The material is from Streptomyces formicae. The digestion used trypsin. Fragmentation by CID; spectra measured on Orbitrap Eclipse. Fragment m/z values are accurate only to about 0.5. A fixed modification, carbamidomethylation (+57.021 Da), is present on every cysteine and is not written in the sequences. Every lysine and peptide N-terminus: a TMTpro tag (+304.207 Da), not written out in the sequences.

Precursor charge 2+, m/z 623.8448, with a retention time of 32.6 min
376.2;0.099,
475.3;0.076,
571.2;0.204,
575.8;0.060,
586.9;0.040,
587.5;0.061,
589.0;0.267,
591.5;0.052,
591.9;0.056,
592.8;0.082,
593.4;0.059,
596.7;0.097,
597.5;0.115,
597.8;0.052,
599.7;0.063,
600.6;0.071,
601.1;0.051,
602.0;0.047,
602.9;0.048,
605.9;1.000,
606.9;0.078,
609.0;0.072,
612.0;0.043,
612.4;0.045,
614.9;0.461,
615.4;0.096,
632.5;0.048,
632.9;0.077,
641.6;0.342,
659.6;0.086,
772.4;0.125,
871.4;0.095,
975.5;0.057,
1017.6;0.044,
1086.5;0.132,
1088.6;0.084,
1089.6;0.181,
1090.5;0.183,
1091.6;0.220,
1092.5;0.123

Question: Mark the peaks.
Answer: 601.1 y6 | 772.4 y9 | 871.4 y10 | 376.2 b1 | 475.3 b2 | 975.5 b9 | 571.2 b4-H2O | 614.9 parent-H2O 2+

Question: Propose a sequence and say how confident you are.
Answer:
- AVGGGANGSPR | firm, 99%

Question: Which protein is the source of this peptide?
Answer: Amidohydrolase 3 domain-containing protein (KY5_7650, A0A291QM86), residues 356 to 366.

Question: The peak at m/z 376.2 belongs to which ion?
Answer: The peak at m/z 376.2 comes from b1, that is, the first residue (A), charge 1+.

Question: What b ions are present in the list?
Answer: b1, b2 and b9.